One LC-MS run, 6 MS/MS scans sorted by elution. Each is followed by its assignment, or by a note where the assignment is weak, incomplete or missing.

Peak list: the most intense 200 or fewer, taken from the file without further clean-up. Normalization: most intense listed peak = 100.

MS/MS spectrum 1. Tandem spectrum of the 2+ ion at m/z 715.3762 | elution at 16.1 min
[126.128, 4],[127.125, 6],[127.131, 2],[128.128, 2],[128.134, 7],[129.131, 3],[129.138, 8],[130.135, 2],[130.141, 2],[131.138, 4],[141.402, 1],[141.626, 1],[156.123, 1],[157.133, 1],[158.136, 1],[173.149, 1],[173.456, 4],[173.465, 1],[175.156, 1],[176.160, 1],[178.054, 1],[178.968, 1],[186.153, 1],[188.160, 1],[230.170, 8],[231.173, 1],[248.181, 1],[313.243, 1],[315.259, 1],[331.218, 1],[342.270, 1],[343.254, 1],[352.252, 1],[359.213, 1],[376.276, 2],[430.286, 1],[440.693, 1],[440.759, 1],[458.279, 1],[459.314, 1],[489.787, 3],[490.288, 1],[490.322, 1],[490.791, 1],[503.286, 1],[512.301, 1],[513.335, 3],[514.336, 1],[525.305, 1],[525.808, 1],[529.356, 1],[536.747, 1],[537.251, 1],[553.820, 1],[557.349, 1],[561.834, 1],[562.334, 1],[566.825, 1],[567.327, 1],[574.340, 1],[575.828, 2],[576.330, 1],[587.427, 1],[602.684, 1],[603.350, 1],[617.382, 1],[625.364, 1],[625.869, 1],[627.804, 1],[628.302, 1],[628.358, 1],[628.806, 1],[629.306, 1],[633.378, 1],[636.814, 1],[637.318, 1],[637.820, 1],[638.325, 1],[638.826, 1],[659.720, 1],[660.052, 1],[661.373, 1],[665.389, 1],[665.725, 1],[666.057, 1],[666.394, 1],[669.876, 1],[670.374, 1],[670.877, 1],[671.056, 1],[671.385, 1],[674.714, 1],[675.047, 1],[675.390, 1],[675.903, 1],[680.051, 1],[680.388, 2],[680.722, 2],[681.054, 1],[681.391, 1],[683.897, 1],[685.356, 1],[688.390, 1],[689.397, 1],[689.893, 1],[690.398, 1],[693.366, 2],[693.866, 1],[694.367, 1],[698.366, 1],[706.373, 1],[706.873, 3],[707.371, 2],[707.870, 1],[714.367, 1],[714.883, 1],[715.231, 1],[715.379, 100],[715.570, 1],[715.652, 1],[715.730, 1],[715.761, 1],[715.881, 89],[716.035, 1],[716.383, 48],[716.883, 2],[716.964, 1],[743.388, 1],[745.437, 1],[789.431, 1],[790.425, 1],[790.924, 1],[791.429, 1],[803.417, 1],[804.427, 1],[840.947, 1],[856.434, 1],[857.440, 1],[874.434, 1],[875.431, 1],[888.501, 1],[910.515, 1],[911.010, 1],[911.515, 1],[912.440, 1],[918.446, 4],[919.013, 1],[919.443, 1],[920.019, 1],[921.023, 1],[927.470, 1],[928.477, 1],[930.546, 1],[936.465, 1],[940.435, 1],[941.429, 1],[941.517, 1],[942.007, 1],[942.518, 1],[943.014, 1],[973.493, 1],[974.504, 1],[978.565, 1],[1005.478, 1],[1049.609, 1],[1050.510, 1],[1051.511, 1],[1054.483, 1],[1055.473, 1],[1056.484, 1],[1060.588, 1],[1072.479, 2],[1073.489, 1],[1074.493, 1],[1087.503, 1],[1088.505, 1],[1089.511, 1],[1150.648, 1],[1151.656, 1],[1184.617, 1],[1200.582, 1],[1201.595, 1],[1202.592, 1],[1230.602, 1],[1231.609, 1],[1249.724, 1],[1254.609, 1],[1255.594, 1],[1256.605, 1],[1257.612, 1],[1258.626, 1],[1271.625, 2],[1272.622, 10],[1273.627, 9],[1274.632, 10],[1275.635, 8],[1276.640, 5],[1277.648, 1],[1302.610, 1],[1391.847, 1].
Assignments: 126.128 = tag reporter, 127.125 = tag reporter, 127.131 = tag reporter, 128.128 = tag reporter, 128.134 = tag reporter, 129.131 = tag reporter, 129.138 = tag reporter, 130.135 = tag reporter, 130.141 = tag reporter, 131.138 = tag reporter, 230.170 = cleaved tag, 231.173 = cleaved tag isotope, 315.259 = a1, 343.254 = b1, 376.276 = y1, 490.322 = y2, 503.286 = b2, 698.366 = y4, 706.373 = prec-H2O++, 706.873 = prec-NH3++, 707.371 = prec-NH3++ isotope, 707.870 = prec-NH3++ 2nd isotope, 715.379 = prec++, 856.434 = y6, 857.440 = y6 isotope, 912.440 = a7, 927.470 = y7, 928.477 = y7 isotope, 940.435 = b7, 1054.483 = b8, 1087.503 = y8, 1088.505 = y8 isotope, 1089.511 = y8 2nd isotope
Leading candidate: (+229.16)-LC(+57.02)AGTGENK(+229.16) with a sodium ion in place of a proton (+21.982 Da) (unlocalised)
Confidence in the match: 0.40
Competing matches: none of these (prob. 0.60)
Observed mass: 1428.738 Da

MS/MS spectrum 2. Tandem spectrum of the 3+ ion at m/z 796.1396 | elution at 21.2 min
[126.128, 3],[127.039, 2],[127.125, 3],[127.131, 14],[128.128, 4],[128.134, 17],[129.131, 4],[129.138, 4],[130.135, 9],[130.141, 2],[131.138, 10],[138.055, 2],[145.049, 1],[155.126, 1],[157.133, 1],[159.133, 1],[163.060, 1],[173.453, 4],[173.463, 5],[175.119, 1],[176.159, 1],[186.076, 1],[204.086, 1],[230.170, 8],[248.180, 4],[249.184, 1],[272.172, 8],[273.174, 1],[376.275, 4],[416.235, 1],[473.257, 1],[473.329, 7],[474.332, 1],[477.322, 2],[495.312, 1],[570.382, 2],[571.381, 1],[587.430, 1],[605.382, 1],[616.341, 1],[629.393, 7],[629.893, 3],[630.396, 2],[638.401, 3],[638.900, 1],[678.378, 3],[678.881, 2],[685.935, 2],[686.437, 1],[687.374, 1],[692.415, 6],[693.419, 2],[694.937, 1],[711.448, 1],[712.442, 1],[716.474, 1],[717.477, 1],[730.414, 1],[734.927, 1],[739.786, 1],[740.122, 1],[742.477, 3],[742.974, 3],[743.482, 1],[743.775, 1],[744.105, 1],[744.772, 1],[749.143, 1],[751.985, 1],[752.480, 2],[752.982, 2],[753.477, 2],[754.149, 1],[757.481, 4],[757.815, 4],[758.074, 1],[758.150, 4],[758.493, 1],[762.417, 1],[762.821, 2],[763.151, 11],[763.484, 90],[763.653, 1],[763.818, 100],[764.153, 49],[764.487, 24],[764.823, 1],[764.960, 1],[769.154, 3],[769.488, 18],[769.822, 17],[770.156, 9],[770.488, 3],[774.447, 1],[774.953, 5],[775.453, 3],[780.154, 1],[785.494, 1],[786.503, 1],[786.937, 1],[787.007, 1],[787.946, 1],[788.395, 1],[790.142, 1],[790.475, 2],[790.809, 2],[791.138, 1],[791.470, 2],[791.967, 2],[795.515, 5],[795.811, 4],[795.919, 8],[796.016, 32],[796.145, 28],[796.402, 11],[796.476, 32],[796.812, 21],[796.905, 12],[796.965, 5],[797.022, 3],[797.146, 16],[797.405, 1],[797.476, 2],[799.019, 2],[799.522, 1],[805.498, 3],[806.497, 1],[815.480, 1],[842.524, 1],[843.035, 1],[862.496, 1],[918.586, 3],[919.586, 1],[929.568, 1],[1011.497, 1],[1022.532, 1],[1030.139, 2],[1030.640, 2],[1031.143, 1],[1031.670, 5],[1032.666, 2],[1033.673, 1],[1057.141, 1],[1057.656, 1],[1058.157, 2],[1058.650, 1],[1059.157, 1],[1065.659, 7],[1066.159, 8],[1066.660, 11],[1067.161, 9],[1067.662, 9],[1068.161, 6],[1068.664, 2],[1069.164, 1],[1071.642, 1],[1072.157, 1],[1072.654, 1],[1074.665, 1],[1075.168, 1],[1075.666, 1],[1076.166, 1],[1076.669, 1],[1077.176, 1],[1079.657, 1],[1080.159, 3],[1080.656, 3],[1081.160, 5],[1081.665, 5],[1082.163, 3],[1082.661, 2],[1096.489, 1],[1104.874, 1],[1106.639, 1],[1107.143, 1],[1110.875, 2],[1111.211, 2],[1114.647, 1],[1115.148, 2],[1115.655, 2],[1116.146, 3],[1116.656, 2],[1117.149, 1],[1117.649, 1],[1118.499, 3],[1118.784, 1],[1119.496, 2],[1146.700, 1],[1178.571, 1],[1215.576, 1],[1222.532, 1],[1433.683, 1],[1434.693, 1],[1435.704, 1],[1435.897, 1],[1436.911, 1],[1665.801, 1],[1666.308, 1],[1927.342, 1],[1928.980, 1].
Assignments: 126.128 = tag reporter, 127.125 = tag reporter, 127.131 = tag reporter, 128.128 = tag reporter, 128.134 = tag reporter, 129.131 = tag reporter, 129.138 = tag reporter, 130.135 = tag reporter, 130.141 = tag reporter, 131.138 = tag reporter, 230.170 = cleaved tag, 376.275 = y1, 477.322 = y2, 587.430 = b1, 605.382 = y3, 629.393 = b5-H3PO4++, 629.893 = b5-H3PO4++ isotope, 630.396 = b5-H3PO4++ 2nd isotope, 678.378 = b5++, 678.881 = b5++ isotope, 685.935 = b6-H3PO4++, 686.437 = b6-H3PO4++ isotope, 692.415 = y4, 693.419 = y4 isotope, 716.474 = b2, 717.477 = b2 isotope, 734.927 = b6++, 742.477 = b7-H3PO4++, 742.974 = b7-H3PO4++ isotope, 743.482 = b7-H3PO4++ 2nd isotope, 752.480 = y9++, 752.982 = y9++ isotope, 753.477 = y9++ 2nd isotope, 763.484 = prec-H3PO4+++, 763.818 = prec-H3PO4+++ isotope, 764.153 = prec-H3PO4+++ 2nd isotope, 764.487 = prec-H3PO4+++ 3rd isotope, 785.494 = b3-H3PO4, 786.503 = b3-H3PO4 isotope, 790.142 = prec-H2O+++, 790.475 = prec-NH3+++, 790.809 = prec-NH3+++ isotope, 791.138 = prec-NH3+++ 2nd isotope, 791.470 = b7++, 791.967 = b7++ isotope, 796.145 = prec+++, 796.476 = prec+++ isotope, 796.812 = prec+++ 2nd isotope, 799.019 = b8-H3PO4++, 799.522 = b8-H3PO4++ isotope, 805.498 = y5, 806.497 = y5 isotope, 842.524 = b9-H3PO4++, 918.586 = y6, 919.586 = y6 isotope, 1031.670 = y7, 1032.666 = y7 isotope, 1033.673 = y7 2nd isotope, 1146.700 = y8
Leading candidate: (+229.16)-K(+229.16)ES(+79.97)K(+229.16)DILISQTK(+229.16)
Confidence in the match: 0.99
Mass error: -3.6 ppm; Matched intensity: 56%; Backbone bonds with an ion: 11 of 11; Observed mass: 2385.397 Da

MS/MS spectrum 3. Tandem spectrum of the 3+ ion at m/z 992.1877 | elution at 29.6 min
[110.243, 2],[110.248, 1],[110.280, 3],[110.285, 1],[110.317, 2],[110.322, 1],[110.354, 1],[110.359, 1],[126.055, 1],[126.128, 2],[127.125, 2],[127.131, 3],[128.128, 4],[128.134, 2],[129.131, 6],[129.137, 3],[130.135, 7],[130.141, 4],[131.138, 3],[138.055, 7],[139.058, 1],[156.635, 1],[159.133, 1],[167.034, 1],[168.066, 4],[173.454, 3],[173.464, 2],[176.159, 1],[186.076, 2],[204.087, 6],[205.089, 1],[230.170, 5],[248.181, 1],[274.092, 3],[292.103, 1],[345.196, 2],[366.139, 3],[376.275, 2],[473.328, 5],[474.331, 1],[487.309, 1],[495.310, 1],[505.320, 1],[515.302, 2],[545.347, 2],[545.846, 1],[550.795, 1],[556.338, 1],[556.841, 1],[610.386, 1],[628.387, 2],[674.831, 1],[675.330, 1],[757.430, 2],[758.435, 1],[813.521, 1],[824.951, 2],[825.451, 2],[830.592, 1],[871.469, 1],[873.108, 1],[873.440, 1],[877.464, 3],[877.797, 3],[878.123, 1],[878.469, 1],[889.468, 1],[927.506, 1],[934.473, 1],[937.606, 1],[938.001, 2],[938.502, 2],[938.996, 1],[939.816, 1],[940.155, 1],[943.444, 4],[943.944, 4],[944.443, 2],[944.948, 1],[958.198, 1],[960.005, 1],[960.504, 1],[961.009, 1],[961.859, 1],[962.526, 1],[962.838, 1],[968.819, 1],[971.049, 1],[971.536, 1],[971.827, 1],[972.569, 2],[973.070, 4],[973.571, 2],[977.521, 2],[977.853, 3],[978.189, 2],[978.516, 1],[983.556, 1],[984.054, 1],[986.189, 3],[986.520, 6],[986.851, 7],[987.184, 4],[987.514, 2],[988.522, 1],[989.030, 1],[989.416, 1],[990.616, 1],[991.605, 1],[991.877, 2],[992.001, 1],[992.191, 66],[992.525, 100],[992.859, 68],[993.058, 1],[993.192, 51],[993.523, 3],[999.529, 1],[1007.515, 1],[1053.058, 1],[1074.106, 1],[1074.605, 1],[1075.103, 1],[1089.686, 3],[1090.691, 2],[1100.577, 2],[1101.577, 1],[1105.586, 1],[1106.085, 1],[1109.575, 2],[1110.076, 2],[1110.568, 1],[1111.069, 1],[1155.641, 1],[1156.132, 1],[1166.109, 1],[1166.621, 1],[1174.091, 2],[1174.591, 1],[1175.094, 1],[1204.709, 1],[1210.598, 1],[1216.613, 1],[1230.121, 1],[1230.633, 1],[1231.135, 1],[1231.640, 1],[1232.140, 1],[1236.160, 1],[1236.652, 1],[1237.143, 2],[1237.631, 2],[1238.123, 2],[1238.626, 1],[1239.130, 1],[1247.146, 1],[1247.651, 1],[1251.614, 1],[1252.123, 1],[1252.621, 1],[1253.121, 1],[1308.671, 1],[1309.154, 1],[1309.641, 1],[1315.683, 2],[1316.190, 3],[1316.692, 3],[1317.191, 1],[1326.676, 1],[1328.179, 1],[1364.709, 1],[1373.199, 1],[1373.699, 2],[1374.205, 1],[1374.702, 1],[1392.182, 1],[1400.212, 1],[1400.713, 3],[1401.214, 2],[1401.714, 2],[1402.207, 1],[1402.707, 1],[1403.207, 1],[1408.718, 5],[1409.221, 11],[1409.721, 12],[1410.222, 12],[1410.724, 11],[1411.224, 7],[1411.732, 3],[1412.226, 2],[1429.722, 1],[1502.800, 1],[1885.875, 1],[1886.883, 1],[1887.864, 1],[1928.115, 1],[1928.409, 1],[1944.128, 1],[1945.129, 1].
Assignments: -
Leading candidate: not identified
Observed mass: 2973.541 Da

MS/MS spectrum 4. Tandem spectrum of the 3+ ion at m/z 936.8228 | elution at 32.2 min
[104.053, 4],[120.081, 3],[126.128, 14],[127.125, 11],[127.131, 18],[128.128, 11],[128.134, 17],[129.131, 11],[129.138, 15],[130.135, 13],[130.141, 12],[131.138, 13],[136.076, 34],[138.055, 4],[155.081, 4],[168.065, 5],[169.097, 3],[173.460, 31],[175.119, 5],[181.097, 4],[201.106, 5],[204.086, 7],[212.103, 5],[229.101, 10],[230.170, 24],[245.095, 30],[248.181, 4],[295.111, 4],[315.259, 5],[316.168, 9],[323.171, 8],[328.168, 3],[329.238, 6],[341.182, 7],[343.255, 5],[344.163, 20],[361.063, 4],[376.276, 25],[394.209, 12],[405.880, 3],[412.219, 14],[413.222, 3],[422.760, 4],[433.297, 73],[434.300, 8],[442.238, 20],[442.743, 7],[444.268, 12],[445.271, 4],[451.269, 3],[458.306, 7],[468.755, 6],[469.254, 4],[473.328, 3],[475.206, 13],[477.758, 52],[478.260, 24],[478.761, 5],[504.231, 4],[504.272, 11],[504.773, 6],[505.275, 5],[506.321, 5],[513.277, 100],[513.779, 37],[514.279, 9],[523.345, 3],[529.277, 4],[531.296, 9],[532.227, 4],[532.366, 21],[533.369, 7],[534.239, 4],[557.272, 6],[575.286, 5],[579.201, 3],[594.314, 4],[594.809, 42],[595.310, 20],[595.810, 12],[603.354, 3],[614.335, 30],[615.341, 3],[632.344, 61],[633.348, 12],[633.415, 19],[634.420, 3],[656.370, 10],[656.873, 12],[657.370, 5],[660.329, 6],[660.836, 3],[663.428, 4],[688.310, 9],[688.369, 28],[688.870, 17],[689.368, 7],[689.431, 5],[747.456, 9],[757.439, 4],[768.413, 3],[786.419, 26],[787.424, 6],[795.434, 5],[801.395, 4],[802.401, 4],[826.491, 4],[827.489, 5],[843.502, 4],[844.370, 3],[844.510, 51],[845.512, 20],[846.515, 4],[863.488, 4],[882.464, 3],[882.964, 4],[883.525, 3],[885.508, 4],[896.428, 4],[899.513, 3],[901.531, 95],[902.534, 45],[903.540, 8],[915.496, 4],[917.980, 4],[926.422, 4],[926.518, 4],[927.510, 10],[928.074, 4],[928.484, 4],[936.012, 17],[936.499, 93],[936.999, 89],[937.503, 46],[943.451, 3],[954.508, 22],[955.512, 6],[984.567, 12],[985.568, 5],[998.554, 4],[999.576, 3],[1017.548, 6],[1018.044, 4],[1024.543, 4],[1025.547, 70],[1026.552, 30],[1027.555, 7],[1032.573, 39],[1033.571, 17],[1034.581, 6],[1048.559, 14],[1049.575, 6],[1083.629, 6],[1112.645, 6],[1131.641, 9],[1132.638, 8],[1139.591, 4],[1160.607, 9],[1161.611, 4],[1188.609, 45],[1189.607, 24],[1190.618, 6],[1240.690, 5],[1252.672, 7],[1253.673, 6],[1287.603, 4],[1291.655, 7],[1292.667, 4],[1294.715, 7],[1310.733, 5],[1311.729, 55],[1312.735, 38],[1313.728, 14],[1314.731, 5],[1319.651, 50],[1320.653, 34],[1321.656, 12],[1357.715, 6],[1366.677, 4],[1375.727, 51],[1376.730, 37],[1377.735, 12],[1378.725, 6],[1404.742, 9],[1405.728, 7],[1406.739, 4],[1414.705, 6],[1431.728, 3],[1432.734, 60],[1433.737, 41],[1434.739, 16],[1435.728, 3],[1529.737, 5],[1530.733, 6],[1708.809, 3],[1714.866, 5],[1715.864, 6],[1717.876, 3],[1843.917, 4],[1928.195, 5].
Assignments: 104.053 = M immonium, 126.128 = tag reporter, 127.125 = tag reporter, 127.131 = tag reporter, 128.128 = tag reporter, 128.134 = tag reporter, 129.131 = tag reporter, 129.138 = tag reporter, 130.135 = tag reporter, 130.141 = tag reporter, 131.138 = tag reporter, 136.076 = Y immonium, 155.081 = int. PG, 169.097 = int. PA, 212.103 = int. PN, 230.170 = cleaved tag, 245.095 = int. PM(+15.99), 295.111 = int. YM, 323.171 = int. PGPA, 329.238 = b1, 344.163 = int. PM(+15.99)V, 376.276 = y1, 394.209 = int. PGPAA, 412.219 = int. PNTV, 413.222 = int. PNTV isotope, 422.760 = y6++, 433.297 = y2, 434.300 = y2 isotope, 444.268 = b2, 445.271 = b2 isotope, 451.269 = y7++, 475.206 = int. PM(+15.99)VM, 531.296 = b3, 532.227 = int. PM(+15.99)VMG, 532.366 = y3, 533.369 = y3 isotope, 534.239 = int. PAAYM, 557.272 = int. PGPAAY, 614.335 = b4-H2O, 615.341 = b4-H2O isotope, 632.344 = b4, 633.348 = b4 isotope, 633.415 = y4, 634.420 = y4 isotope, 656.370 = y11-CH4SO++, 656.873 = y11-CH4SO++ isotope, 657.370 = y11-CH4SO++ 2nd isotope, 688.369 = y11++, 688.870 = y11++ isotope, 689.368 = y11++ 2nd isotope, 747.456 = y5, 768.413 = b6-H2O, 786.419 = b6, 787.424 = b6 isotope, 826.491 = y6-H2O, 827.489 = y6-NH3, 844.510 = y6, 845.512 = y6 isotope, 846.515 = y6 2nd isotope, 882.964 = y14-H2O++, 883.525 = y7-H2O, 901.531 = y7, 902.534 = y7 isotope, 903.540 = y7 2nd isotope, 926.518 = a8, 954.508 = b8, 955.512 = b8 isotope, 1025.547 = b9, 1026.552 = b9 isotope, 1027.555 = b9 2nd isotope, 1032.573 = y8, 1033.571 = y8 isotope, 1034.581 = y8 2nd isotope, 1131.641 = y9, 1132.638 = y9 isotope, 1160.607 = a10, 1161.611 = a10 isotope, 1188.609 = b10, 1189.607 = b10 isotope, 1190.618 = b10 2nd isotope, 1291.655 = a11, 1292.667 = a11 isotope, 1311.729 = y11-CH4SO, 1312.735 = y11-CH4SO isotope, 1313.728 = y11-CH4SO 2nd isotope, 1314.731 = y11-CH4SO 3rd isotope, 1319.651 = b11, 1320.653 = b11 isotope, 1321.656 = b11 2nd isotope, 1357.715 = y11-H2O, 1375.727 = y11, 1376.730 = y11 isotope, 1377.735 = y11 2nd isotope, 1404.742 = a12, 1432.734 = b12, 1433.737 = b12 isotope, 1434.739 = b12 2nd isotope
Leading candidate: (+229.16)-VDSTPGPAAYMLPM(+15.99)VMGPNTVGK(+229.16) at M+1
Confidence in the match: 0.95
Matched intensity: 63%; Backbone bonds with an ion: 19 of 22; Observed mass: 2807.447 Da (M+1 peak)

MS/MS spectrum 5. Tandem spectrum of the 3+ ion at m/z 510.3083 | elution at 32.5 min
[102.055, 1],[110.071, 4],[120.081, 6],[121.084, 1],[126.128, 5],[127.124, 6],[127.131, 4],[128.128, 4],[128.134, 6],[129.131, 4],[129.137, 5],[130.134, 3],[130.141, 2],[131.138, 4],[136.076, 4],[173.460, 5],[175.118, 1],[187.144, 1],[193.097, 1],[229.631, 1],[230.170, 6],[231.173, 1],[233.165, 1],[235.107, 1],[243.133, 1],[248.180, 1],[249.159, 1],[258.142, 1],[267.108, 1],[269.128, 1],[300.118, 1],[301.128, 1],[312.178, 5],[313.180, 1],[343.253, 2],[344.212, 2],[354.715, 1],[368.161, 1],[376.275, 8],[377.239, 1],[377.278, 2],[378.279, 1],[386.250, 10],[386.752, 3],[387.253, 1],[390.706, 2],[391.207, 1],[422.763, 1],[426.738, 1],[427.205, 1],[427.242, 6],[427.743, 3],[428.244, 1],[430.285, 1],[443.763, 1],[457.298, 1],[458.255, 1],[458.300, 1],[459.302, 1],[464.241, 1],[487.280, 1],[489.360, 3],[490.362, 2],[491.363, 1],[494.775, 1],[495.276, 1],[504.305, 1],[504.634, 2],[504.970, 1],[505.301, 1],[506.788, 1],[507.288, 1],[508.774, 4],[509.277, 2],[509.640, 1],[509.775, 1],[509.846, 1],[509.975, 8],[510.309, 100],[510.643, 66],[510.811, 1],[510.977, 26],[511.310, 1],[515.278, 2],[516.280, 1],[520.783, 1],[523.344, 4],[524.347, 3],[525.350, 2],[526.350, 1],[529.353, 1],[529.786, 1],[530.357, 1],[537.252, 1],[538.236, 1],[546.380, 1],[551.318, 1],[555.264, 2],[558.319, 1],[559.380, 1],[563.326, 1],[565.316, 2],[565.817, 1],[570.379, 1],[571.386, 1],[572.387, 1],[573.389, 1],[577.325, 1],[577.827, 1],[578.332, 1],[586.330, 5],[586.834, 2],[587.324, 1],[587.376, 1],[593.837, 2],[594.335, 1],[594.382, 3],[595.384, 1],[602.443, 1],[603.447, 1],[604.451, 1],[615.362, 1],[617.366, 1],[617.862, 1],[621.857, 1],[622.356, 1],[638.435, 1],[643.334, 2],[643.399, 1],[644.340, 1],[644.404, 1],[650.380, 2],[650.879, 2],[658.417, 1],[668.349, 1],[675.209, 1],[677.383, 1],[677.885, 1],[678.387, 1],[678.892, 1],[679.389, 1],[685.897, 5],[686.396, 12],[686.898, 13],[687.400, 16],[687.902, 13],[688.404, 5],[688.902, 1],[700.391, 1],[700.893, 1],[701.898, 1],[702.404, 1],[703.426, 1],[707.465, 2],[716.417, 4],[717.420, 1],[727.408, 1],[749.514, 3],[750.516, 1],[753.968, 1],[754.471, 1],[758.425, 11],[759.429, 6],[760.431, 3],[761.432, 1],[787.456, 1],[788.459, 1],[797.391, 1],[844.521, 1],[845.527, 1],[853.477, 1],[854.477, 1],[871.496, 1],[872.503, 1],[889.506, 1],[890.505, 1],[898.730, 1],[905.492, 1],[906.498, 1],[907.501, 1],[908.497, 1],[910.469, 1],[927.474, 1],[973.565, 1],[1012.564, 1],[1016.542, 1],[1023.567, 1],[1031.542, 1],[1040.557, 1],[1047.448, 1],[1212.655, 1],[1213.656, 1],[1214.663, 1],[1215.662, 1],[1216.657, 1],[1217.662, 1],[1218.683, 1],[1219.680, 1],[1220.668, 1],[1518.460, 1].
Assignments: 120.081 = F immonium, 121.084 = F immonium isotope, 126.128 = tag reporter, 127.124 = tag reporter, 127.131 = tag reporter, 128.128 = tag reporter, 128.134 = tag reporter, 129.131 = tag reporter, 129.137 = tag reporter, 130.134 = tag reporter, 130.141 = tag reporter, 131.138 = tag reporter, 230.170 = cleaved tag, 231.173 = cleaved tag isotope, 343.253 = b1, 376.275 = y1, 377.278 = y1 isotope, 378.279 = y1 2nd isotope, 430.285 = b2, 443.763 = y5++, 489.360 = y2, 490.362 = y2 isotope, 491.363 = y2 2nd isotope, 504.305 = prec-H2O+++, 504.634 = prec-NH3+++, 504.970 = prec-NH3+++ isotope, 505.301 = prec-NH3+++ 2nd isotope, 510.309 = prec+++, 510.643 = prec+++ isotope, 510.977 = prec+++ 2nd isotope, 511.310 = prec+++ 3rd isotope, 529.353 = b3, 530.357 = b3 isotope, 593.837 = y8++, 594.335 = y8++ isotope, 602.443 = y3, 603.447 = y3 isotope, 604.451 = y3 2nd isotope, 643.399 = b4, 644.404 = b4 isotope, 749.514 = y4, 750.516 = y4 isotope, 927.474 = b6, 1012.564 = a7, 1040.557 = b7
Leading candidate: (+229.16)-ISVNDFIIK(+229.16) + a sodium ion in place of a proton (+21.982 Da) (site open)
Confidence in the match: 0.75
Competing matches: none of these (prob. 0.25)
Observed mass: 1527.903 Da

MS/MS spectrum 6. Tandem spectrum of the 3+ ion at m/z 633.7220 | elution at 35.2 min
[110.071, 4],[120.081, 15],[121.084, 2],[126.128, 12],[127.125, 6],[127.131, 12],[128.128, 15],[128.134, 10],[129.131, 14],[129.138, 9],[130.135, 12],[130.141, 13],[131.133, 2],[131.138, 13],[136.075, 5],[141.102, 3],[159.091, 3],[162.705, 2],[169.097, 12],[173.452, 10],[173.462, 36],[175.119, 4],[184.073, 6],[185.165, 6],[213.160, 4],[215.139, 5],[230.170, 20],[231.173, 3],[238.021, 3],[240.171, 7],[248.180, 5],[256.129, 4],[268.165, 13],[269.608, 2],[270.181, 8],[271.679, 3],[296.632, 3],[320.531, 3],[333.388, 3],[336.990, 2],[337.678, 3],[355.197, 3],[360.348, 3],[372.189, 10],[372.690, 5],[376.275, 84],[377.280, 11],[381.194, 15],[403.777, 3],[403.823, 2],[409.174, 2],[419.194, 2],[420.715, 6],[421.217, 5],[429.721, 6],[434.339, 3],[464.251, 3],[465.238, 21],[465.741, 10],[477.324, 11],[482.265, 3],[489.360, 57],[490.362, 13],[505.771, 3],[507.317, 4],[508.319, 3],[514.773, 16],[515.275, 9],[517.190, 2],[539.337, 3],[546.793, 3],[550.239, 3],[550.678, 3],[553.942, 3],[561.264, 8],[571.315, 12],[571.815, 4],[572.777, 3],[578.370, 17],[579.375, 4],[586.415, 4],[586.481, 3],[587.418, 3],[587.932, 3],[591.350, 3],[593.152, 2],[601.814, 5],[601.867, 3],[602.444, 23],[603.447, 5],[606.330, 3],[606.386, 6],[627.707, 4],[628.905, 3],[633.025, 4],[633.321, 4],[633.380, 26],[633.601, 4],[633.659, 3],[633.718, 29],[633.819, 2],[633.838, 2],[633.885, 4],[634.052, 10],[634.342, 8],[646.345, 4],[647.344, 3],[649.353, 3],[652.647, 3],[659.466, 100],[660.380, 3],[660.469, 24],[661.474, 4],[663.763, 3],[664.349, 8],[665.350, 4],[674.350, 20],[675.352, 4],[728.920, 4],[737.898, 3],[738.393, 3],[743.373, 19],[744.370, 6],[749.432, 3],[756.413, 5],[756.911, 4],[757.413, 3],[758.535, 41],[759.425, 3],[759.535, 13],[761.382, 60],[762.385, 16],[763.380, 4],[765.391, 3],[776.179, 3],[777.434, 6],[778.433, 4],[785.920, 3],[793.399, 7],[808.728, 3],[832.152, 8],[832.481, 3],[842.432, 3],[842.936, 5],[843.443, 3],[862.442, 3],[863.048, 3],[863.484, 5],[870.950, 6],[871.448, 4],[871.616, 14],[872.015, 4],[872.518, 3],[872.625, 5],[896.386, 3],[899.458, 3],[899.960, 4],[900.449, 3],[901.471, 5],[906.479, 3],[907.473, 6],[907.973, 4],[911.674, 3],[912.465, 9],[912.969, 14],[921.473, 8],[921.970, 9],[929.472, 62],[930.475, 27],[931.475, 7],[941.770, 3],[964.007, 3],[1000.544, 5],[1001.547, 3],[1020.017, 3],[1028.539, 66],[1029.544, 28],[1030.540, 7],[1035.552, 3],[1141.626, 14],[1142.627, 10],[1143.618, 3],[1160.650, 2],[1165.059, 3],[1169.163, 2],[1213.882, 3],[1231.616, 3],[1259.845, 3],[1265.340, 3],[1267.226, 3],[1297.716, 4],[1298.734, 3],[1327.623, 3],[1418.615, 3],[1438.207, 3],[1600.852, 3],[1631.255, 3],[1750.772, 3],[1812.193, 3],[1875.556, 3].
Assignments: 126.128 = tag reporter, 127.125 = tag reporter, 127.131 = tag reporter, 128.128 = tag reporter, 128.134 = tag reporter, 129.131 = tag reporter, 129.138 = tag reporter, 130.135 = tag reporter, 130.141 = tag reporter, 131.133 = tag reporter, 131.138 = tag reporter, 141.102 = int. PA-CO, 169.097 = int. PA, 185.165 = int. VI-CO, 213.160 = int. VI, 230.170 = cleaved tag, 231.173 = cleaved tag isotope, 256.129 = int. SPA, 268.165 = int. PAV, 270.181 = int. IVG, 355.197 = int. SPAV, 376.275 = y1, 377.280 = y1 isotope, 489.360 = y2, 490.362 = y2 isotope, 561.264 = b3, 602.444 = y3, 603.447 = y3 isotope, 633.718 = prec+++, 659.466 = y4, 660.469 = y4 isotope, 661.474 = y4 2nd isotope, 674.350 = b4, 675.352 = b4 isotope, 743.373 = b5-H2O, 744.370 = b5-H2O isotope, 758.535 = y5, 759.535 = y5 isotope, 761.382 = b5, 762.385 = b5 isotope, 871.616 = y6, 872.625 = y6 isotope, 901.471 = a7, 929.472 = b7, 930.475 = b7 isotope, 931.475 = b7 2nd isotope, 1000.544 = a8, 1001.547 = a8 isotope, 1028.539 = b8, 1029.544 = b8 isotope, 1030.540 = b8 2nd isotope, 1141.626 = b9, 1142.627 = b9 isotope, 1297.716 = b11
Leading candidate: (+229.16)-GNC(+57.02)LSPAVIVGLLK(+229.16)
Confidence in the match: 0.99
Mass error: +0.7 ppm; Matched intensity: 58%; Backbone bonds with an ion: 10 of 13; Observed mass: 1898.144 Da; Cleavage: one end was not made by the enzyme

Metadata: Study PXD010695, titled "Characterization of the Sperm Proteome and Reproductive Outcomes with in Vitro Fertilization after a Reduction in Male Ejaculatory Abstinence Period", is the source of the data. The sample comes from Homo sapiens. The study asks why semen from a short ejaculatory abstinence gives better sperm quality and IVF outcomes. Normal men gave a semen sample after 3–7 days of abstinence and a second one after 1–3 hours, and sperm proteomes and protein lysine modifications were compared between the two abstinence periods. Sperm proteins digested with trypsin; label-free LC-MS/MS proteomics and analysis of lysine modifications (trimethyl, butyryl, propionyl, malonyl). Proteolytic enzyme: trypsin. The fragmentation method was HCD, and the measurements were made on Orbitrap Fusion.